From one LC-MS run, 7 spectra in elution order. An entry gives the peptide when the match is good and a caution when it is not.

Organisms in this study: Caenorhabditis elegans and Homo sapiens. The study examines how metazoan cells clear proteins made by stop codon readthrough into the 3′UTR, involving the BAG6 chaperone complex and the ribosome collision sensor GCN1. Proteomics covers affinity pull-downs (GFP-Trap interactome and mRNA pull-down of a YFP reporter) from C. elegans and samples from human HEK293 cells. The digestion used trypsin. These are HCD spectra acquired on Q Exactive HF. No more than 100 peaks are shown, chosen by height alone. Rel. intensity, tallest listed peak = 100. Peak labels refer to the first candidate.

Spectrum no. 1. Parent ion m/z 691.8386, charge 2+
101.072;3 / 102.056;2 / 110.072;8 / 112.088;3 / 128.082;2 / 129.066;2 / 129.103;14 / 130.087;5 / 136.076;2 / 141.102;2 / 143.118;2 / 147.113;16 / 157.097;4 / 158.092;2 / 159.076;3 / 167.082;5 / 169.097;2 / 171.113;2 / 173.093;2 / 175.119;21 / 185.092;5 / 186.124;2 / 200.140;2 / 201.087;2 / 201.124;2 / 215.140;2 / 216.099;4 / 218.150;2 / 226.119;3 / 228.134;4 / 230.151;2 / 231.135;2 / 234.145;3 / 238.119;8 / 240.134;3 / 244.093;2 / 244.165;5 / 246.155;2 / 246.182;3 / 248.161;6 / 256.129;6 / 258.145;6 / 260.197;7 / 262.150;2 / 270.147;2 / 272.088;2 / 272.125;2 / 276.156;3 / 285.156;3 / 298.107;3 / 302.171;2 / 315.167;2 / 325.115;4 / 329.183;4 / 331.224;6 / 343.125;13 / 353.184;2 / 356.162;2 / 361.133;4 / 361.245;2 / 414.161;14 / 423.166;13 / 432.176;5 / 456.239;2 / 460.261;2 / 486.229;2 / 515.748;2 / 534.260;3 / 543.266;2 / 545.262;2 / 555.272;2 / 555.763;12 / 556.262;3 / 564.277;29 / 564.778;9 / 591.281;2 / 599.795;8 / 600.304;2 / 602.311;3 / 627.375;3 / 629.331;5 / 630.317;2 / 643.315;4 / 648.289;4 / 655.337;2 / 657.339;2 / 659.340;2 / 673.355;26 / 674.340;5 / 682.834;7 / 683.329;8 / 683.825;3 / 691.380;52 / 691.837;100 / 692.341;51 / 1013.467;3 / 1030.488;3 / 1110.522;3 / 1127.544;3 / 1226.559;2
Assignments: 175.12 y1 +R, 331.22 y2 +R, 460.26 y3 +E, 1030.49 y8, 515.75 y8²⁺, 1127.54 y9 +P, 564.28 y9²⁺, 599.80 y10²⁺ +A, 643.32 y11²⁺ +S, 185.09 b2 +PS, 256.13 b3 +A, 353.18 b4 +P, 158.09 y1-NH3, 1013.47 y8-NH3, 1110.52 y9-NH3, 555.27 y9-H2O²⁺, 555.76 y9-NH3²⁺, 591.28 y10-NH3²⁺, 167.08 b2-H2O, 238.12 b3-H2O, 648.29 b7-NH3, 157.10 a2, 228.13 a3, 682.83 parent-H2O²⁺, 683.33 parent-NH3²⁺, 691.84 parent²⁺, 102.06 Imm-E, 112.09 Imm-R-NH3, 556.26 y9-NH3²⁺ iso1, 564.78 y9²⁺ iso1, 683.83 parent-NH3²⁺ iso1, 692.34 parent²⁺ iso1
Leading candidate: PSAPPTNEEERR (0.99)

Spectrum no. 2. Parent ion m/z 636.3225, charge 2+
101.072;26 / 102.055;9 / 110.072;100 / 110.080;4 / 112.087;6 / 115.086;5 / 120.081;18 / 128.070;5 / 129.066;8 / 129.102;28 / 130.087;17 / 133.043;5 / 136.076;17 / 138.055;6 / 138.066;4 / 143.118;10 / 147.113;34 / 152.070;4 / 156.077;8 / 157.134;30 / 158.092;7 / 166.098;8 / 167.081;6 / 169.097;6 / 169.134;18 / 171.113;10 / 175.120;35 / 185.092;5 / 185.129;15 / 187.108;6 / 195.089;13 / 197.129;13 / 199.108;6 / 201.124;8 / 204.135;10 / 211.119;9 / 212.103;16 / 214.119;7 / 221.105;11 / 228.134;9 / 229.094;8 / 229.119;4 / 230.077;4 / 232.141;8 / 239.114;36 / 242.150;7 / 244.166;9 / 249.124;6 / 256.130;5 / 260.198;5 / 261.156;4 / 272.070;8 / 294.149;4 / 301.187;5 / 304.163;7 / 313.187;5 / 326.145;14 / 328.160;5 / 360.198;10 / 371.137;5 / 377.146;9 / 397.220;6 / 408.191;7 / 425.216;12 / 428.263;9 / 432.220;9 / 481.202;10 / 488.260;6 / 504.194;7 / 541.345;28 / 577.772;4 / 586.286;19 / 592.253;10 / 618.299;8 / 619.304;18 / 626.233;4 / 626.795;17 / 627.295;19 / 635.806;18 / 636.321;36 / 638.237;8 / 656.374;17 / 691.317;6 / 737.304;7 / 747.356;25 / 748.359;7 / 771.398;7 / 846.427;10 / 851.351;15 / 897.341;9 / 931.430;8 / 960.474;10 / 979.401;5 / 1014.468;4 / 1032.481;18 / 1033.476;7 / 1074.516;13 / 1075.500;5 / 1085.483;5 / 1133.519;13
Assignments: 175.12 y1 +R, 232.14 y2 +G, 360.20 y4 +GA, 488.26 y5 +Q, 619.30 y6 +M, 747.36 y7 +Q, 846.43 y8 +V, 960.47 y9 +N, 1074.52 y10 +N, 586.29 y11²⁺ +P, 197.13 b2 +VP, 425.22 b4 +NN, 158.09 y1-NH3, 577.77 y11-NH3²⁺, 294.15 b3-NH3, 408.19 b4-NH3, 169.13 a2, 397.22 a4, 326.15 internal PNN, 328.16 internal NNV, 101.07 Imm-Q, 112.09 Imm-R-NH3, 748.36 y7 iso1
Leading candidate: VPNNVQMQGAGR selected as M+1 (0.99)

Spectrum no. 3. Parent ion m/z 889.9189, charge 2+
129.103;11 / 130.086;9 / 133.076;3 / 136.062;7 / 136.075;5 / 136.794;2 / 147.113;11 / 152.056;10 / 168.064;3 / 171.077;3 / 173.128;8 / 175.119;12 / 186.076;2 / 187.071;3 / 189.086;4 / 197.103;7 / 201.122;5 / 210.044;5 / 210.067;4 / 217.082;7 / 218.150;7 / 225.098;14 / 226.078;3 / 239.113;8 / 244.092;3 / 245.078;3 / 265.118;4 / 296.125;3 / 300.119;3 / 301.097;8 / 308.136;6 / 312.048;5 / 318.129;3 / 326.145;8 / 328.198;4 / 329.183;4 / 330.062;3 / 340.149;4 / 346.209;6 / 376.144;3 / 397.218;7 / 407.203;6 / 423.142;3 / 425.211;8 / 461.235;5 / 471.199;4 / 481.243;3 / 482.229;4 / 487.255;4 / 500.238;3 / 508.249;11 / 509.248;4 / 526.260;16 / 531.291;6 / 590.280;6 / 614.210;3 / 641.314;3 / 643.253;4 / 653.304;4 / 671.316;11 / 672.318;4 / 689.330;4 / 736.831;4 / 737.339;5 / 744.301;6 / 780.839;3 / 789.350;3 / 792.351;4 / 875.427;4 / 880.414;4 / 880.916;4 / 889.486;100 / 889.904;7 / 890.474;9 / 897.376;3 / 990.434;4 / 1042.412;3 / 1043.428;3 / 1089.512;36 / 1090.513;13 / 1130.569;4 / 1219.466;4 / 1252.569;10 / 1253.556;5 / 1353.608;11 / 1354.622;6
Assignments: 147.11 y1 +K, 218.15 y2 +A, 346.21 y3 +Q, 461.24 y4 +D, 590.28 y5 +E, 792.35 y7 +SD, 1089.51 y10 +PSL, 1252.57 y11 +Y, 1353.61 y12 +T, 789.35 y14²⁺ +SH, 201.12 b2 +SI, 425.21 b4 +SH, 526.26 b5 +T, 689.33 b6 +Y, 780.84 b14²⁺, 129.10 y1-H2O, 130.09 y1-NH3, 328.20 y3-H2O, 329.18 y3-NH3, 736.83 y13-H2O²⁺, 737.34 y13-NH3²⁺, 407.20 b4-H2O, 508.25 b5-H2O, 671.32 b6-H2O, 173.13 a2, 397.22 a4, 880.41 parent-H2O²⁺, 880.92 parent-NH3²⁺, 197.10 internal SH-CO, 217.08 internal DE-CO, 225.10 internal SH, 239.11 internal HT, 244.09 internal DQ, 245.08 internal DE, 265.12 internal TY, 308.14 internal SHT-H2O, 326.15 internal SHT, 500.24 internal PSLSD, 136.08 Imm-Y, 509.25 b5-H2O iso1, 672.32 b6-H2O iso1, 1090.51 y10 iso1, 1354.62 y12 iso1
Leading candidate: SISHTYPSLSDEDQAK selected as M+1 (0.99)

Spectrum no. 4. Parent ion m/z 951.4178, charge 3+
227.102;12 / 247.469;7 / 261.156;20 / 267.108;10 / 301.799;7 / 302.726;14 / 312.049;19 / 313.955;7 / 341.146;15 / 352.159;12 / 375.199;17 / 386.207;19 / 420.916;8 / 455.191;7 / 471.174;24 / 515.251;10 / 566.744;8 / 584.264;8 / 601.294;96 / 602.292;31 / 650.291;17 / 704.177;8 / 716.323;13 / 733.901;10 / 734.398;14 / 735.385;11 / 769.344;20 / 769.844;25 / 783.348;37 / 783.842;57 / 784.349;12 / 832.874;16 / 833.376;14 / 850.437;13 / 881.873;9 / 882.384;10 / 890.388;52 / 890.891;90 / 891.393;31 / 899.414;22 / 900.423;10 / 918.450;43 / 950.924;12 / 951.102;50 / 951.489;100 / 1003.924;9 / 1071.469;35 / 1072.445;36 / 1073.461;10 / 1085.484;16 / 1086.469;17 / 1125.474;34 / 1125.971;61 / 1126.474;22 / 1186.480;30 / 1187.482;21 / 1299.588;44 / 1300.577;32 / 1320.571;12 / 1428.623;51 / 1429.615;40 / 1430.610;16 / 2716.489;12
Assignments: 261.16 y2 +NK, 375.20 y3 +N, 601.29 y5 +PE, 716.32 y6 +D, 1071.47 y9 +PEE, 1186.48 y10 +D, 899.41 b8, 1085.48 b10 +GE, 1299.59 b12 +VD, 650.29 b12²⁺, 1428.62 b13 +E, 783.35 b14²⁺ +H, 832.87 b15²⁺ +V, 890.39 b16²⁺ +D, 1125.47 b20²⁺, 584.26 y5-NH3, 881.87 b16-NH3²⁺, 227.10 internal PE, 267.11 internal EH, 341.15 internal PEN, 352.16 internal HVD, 455.19 internal PENN, 471.17 internal DPEE, 602.29 y5 iso1, 833.38 b15²⁺ iso1, 890.89 b16²⁺ iso1, 891.39 b16²⁺ iso2, 900.42 b8 iso1, 1125.97 b20²⁺ iso1, 1126.47 b20²⁺ iso2, 1187.48 y10 iso1, 1429.62 b13 iso1, 1430.61 b13 iso2
Leading candidate: ALNEAREDGEVDEHVDPEEDPENNK selected as M+2 (0.90)

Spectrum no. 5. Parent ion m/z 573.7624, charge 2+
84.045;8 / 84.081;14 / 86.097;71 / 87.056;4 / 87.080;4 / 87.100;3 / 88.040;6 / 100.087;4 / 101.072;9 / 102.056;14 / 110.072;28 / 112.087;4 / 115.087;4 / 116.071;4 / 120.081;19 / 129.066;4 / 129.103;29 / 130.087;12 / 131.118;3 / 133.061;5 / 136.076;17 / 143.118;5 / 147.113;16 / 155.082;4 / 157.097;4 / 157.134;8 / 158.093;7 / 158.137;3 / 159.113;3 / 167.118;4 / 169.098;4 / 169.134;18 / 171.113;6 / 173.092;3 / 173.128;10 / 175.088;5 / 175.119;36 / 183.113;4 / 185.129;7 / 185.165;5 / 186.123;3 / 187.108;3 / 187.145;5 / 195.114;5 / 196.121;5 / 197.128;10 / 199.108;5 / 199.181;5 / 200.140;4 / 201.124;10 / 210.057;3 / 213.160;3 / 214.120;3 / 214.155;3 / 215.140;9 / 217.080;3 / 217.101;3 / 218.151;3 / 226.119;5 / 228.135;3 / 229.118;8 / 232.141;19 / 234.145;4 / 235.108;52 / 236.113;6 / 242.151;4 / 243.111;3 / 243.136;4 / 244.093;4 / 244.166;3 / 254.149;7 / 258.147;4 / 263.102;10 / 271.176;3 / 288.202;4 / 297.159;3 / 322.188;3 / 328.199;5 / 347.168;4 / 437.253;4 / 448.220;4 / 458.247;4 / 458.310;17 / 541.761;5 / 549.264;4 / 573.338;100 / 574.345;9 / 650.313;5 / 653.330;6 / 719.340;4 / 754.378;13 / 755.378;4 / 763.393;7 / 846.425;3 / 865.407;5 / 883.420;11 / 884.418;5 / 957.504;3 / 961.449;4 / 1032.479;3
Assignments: 175.12 y1 +R, 437.25 y3 +YV, 653.33 y5 +SE, 754.38 y6 +T, 883.42 y7 +E, 263.10 b2 +DF, 158.09 y1-NH3, 549.26 y4-NH3, 865.41 y7-H2O, 88.04 a1, 235.11 a2, 84.05 Imm-E-H2O, 102.06 Imm-E, 112.09 Imm-R-NH3, 120.08 Imm-F, 136.08 Imm-Y, 236.11 a2 iso1, 755.38 y6 iso1, 884.42 y7 iso1
Leading candidate: DFETSEYVR selected as M+1 (0.99)

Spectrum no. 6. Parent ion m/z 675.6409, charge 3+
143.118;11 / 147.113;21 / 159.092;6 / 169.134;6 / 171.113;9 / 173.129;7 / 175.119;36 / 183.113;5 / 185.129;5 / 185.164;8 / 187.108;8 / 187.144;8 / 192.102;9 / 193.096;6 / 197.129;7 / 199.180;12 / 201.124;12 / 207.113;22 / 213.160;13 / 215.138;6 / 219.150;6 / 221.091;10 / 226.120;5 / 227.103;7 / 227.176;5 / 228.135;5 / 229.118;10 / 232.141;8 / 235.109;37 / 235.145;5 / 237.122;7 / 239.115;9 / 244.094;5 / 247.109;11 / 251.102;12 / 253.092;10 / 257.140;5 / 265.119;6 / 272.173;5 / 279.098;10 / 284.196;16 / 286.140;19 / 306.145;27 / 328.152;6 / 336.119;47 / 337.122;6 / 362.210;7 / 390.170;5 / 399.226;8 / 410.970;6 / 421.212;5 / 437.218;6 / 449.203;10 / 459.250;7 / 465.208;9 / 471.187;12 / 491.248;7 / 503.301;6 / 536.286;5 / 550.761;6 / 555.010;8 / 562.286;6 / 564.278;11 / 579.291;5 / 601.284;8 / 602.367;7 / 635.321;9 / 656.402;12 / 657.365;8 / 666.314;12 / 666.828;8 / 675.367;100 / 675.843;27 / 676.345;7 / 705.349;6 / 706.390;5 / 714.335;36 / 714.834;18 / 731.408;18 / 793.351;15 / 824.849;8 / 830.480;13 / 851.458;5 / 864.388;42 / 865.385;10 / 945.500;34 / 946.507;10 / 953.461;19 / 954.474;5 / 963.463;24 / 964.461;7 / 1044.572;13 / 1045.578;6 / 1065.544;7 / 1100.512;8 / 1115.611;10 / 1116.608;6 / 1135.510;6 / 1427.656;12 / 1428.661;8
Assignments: -
Leading candidate: unassigned

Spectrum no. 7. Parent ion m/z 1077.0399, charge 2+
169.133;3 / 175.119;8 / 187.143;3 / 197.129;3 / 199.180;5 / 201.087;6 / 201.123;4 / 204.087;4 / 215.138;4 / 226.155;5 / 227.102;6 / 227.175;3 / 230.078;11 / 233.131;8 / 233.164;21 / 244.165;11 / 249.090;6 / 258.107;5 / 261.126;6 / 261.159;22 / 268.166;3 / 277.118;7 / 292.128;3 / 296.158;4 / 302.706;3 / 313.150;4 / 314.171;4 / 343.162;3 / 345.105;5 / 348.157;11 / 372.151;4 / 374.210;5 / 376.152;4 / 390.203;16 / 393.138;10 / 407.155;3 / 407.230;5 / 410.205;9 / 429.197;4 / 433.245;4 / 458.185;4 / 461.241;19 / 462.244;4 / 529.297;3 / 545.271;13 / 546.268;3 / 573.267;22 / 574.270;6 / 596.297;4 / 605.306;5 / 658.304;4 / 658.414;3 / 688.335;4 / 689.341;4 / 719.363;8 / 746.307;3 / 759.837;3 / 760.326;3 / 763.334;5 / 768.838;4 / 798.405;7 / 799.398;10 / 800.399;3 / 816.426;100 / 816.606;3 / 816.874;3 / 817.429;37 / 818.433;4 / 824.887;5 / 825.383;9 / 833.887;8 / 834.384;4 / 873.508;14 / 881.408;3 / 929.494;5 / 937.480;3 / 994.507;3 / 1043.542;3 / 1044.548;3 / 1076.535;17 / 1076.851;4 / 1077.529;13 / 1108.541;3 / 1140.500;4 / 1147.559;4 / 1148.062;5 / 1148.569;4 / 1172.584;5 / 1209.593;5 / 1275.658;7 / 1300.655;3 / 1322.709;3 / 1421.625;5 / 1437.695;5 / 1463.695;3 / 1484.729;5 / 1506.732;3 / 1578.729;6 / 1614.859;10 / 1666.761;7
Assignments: 244.17 y2 +PK, 407.23 y3 +Y, 719.36 y6 +PTN, 816.43 y7 +P, 929.49 y8 +I, 1043.54 y9 +N, 1172.58 y10 +E, 1300.66 y11 +Q, 1463.70 y12 +Y, 1578.73 y13 +D, 261.16 b2 +LF, 390.20 b3 +E, 461.24 b4 +A, 226.16 y2-H2O, 798.41 y7-H2O, 799.40 y7-NH3, 233.16 a2, 433.25 a4, 1076.54 parent²⁺, 296.16 internal PPT, 313.15 internal PTN, 314.17 internal EAI, 348.16 internal FEA, 372.15 internal QEN, 407.16 internal DYQ, 410.21 internal PPTN, 429.20 internal EAID, 573.27 internal PPTNY, 462.24 b4 iso1, 574.27 internal PPTNY iso1, 800.40 y7-NH3 iso1, 817.43 y7 iso1, 818.43 y7 iso2, 1044.55 y9 iso1
Leading candidate: LFEAIDYQENIPPTNYPK selected as M+1 (0.99)